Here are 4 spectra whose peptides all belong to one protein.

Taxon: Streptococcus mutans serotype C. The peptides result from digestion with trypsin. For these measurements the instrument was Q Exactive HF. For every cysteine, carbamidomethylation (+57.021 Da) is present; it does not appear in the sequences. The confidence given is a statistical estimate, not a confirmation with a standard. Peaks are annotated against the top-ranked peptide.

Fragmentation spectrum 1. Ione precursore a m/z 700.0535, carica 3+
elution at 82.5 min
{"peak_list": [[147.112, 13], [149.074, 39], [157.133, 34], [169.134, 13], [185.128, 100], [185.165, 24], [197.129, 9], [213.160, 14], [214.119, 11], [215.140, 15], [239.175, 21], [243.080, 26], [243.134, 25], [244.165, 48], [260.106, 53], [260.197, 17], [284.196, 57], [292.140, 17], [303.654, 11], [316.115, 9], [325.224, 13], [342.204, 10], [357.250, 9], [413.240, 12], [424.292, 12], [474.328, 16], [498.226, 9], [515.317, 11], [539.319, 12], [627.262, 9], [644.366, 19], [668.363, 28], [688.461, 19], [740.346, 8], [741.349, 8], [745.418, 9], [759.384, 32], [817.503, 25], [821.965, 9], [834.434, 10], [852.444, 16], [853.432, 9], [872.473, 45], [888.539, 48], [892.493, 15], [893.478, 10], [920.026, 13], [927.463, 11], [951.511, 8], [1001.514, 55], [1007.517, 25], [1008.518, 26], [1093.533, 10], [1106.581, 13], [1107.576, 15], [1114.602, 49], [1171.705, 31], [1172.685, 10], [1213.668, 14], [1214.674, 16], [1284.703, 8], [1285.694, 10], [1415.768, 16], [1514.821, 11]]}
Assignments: 260.106 b2 | 888.539 y8 | 1171.705 y11 | 668.363 internal PVKVDE | 243.080 b2-17 | 817.503 y7 | 688.461 y6 | 260.197 y2 | 474.328 y4 | 1415.768 y13 | 147.112 y1 | 920.026 y17(2+) | 325.224 internal PVK | 424.292 internal PVKV | 539.319 internal PVKVD | 1514.821 y14 | 927.463 b8 | 1093.533 b10-18 | 342.204 b6(2+) | 821.965 y15(2+)
Match: MQPVKVDEPSVAETITILK
Est. probability: 99%
Further peaks fit a co-eluting peptide: IAVLEIDEASLPK, 2+, precursor 699.40. Ions: 185.128 b2 | 244.165 y2 | 284.196 b3 | 357.250 y3 | 515.317 y5 | 759.384 y7 | 872.473 y8 | 1001.514 y9 | 1114.602 y10 | 1213.668 y11 | 1284.703 y12

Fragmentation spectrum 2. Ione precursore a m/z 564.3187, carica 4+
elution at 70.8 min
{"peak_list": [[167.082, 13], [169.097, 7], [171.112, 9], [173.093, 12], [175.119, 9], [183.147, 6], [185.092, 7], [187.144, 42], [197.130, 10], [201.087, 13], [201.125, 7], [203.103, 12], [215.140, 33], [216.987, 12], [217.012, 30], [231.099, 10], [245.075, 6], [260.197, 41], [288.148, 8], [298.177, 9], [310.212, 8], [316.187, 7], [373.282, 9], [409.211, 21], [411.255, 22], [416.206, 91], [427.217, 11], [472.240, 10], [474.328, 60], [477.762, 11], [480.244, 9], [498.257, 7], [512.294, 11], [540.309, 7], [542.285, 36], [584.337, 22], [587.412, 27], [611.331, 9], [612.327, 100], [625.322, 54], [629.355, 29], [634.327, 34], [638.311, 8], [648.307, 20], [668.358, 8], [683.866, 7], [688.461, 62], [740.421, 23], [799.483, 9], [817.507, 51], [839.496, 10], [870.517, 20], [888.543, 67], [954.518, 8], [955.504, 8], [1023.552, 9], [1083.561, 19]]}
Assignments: 612.327 b5 | 416.206 b3 | 888.543 y8 | 688.461 y6 | 474.328 y4 | 625.322 b11-18(2+) | 817.507 y7 | 187.144 y3(2+) | 260.197 y2 | 542.285 b9(2+) | 634.327 b11(2+) | 215.140 internal TI | 587.412 y5 | 740.421 b6 | 584.337 a5 | 1083.561 b9 | 167.082 internal PS-18 | 201.087 internal AE | 173.093 internal AE-28 | 203.103 internal ET-28 | 477.762 b8(2+) | 197.130 internal PV | 839.496 b7 | 472.240 internal KVDE | 231.099 internal ET | 373.282 y3 | 298.177 internal TIT-18 | 799.483 y7-18 | 171.112 internal VA | 668.358 internal PVKVDE | 288.148 b2 | 954.518 b8 | 683.866 b12(2+) | 185.092 internal PS | 316.187 internal TIT | 245.075 internal DE
Match: RMQPVKVDEPSVAETITILK
Est. probability: 99%

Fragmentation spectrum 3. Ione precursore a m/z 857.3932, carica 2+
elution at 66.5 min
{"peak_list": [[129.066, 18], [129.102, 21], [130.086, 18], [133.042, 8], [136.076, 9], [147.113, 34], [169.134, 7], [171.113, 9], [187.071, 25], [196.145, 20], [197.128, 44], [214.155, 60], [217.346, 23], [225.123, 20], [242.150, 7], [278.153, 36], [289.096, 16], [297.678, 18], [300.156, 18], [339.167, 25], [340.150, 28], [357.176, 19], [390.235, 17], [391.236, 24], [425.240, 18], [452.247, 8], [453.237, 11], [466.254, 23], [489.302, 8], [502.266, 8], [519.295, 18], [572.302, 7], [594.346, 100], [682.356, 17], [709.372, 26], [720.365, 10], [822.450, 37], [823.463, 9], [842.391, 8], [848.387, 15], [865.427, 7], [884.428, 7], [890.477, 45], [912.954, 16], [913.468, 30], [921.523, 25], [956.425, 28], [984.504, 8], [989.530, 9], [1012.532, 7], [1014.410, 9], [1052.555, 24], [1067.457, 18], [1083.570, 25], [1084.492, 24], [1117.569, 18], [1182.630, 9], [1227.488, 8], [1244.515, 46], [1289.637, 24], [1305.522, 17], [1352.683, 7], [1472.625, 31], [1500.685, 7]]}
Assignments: 214.155 a2 | 1244.515 y9 | 278.153 y2 | 147.113 y1 | 1472.625 y11 | 956.425 y7 | 340.150 b3-17 | 339.167 b3-18 | 391.236 y3 | 1084.492 y8 | 129.102 y1-18 | 225.123 b2-17 | 357.176 b3 | 130.086 y1-17 | 519.295 y4 | 1067.457 y8-17 | 682.356 y5 | 1305.522 b10-18 | 289.096 internal CQ | 848.387 precursor-18(2+) | 453.237 b4-17 | 136.076 imm(Y) | 1014.410 b8-18 | 842.391 y6 | 133.042 imm(C(cam)) | 1227.488 y9-17 | 452.247 b4-18 | 502.266 y4-17 | 242.150 b2
Match: QIDLCQNCYQIMK
Est. probability: 99%
Further peaks fit a co-eluting peptide: EGLMTTIHAYTGDQMVLDGPHRK, 3+, precursor 857.42. Ions: 187.071 b2 | 300.156 b3 | 594.346 y5 | 709.372 y6 | 921.523 y8

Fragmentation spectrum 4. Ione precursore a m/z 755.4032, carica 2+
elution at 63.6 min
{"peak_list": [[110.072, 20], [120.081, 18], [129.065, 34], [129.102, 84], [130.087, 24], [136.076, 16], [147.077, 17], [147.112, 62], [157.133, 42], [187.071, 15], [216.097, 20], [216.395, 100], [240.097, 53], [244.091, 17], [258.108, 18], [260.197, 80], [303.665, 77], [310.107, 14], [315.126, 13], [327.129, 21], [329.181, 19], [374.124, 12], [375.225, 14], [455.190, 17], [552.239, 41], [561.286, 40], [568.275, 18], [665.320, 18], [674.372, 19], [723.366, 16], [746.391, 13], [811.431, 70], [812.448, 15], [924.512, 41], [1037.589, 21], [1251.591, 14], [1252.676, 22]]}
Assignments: 129.102 y1-18 | 260.197 y2 | 811.431 y7 | 147.112 y1 | 240.097 b2-18 | 924.512 y8 | 561.286 y5 | 130.087 y1-17 | 1252.676 y11 | 327.129 b3-18 | 1037.589 y9 | 110.072 imm(H) | 216.097 internal QS | 329.181 y6-17(2+) | 674.372 y6 | 258.108 b2 | 568.275 b5-18 | 455.190 b4-18 | 187.071 internal AD | 375.225 y3 | 746.391 precursor-18(2+)
Match: EQSQLIHLADDLK
Est. probability: 90%

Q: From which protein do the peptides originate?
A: ATP-dependent Clp protease ATP-binding subunit (IGS65_005135, A0AAX1JZI0).

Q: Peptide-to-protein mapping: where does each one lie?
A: QIDLCQNCYQIMK (25-37), RMQPVKVDEPSVAETITILK (284-303), MQPVKVDEPSVAETITILK (285-303), EQSQLIHLADDLK (438-450).

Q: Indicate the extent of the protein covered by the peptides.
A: Sequence coverage: 46/753 residues, 6%.